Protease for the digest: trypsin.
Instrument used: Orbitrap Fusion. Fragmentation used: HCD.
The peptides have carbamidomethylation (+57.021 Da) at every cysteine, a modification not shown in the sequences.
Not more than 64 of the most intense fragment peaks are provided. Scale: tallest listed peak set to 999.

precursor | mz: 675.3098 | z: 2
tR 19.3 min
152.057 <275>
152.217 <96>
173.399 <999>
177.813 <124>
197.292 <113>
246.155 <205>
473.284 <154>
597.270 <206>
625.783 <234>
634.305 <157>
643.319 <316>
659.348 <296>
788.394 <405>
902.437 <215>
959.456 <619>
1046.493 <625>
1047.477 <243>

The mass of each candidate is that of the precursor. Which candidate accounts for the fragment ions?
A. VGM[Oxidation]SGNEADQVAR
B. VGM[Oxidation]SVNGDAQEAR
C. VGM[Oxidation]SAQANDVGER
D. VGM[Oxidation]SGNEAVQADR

Answer A: VGM[Oxidation]SGNEADQVAR. b and y ions matched: 9 for A, 5 for B, 4 for C and 7 for D.

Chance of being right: 99%
Annotated peaks: y(2) 246.16, y(4) 473.28, y(11)++ 597.27, y(12)++ 625.78, y(6) 659.35, y(7) 788.39, y(8) 902.44, y(9) 959.46, y(10) 1046.49